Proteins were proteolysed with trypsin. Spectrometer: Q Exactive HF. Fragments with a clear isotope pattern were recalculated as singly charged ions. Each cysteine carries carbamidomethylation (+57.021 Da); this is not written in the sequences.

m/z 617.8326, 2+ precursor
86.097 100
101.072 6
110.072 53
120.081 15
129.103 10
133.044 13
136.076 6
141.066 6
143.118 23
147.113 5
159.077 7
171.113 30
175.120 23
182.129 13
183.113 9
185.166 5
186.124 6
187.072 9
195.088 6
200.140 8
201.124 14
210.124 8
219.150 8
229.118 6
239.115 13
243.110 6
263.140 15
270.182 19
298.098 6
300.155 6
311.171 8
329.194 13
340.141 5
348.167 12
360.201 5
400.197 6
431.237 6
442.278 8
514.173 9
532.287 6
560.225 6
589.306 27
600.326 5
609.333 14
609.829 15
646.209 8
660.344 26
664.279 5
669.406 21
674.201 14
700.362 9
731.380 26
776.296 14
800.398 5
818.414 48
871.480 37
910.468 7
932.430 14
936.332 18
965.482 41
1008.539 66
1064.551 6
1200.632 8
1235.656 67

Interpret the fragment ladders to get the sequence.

From precursor m/z 617.8326 and charge 2+, the neutral mass comes to 1233.651 Da.

y-ion series, C-terminus onward, starting at 19.018 (water plus a proton):
y1 175.120: +156.102 = R
y3 360.201: +185.081 = possibly A + N, or G + Q
y4 431.237: +71.036 = A
y5 532.287: +101.050 = T
y6 589.306: +57.019 = G
y7 660.344: +71.038 = A
y8 731.380: +71.036 = A
y9 818.414: +87.034 = S
y10 965.482: +147.068 = F
y11 1064.551: +99.069 = V
What is left from the last y ion to MH+: 170.11 = possibly A + V, or G + L/I

b series, N-terminal end first, starting from the mass of a proton (1.007):
b2 171.113: +170.106 = possibly A + V, or G + L/I
b3 270.182: +99.069 = V

What the steps support is (170.106 Da)VFSAAGTA(185.081 Da)R; they leave the rest open.

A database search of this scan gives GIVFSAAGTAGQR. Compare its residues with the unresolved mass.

GI weighs 170.106, for the gap of 170.106.
GQ weighs 185.080, for the gap of 185.081.
The peptide's calculated mass is 1233.647 Da.

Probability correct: 99%
What each peak is: 86.10 (Imm-L/I), 818.41 (y9), 965.48 (y10), 171.11 (b2), 589.31 (y6), 660.34 (y7), 731.38 (y8), 175.12 (y1), 143.12 (a2), 270.18 (b3), 120.08 (Imm-F), 532.29 (y5), 101.07 (Imm-Q), 431.24 (y4), 1064.55 (y11), 360.20 (y3), 800.40 (y9-H2O)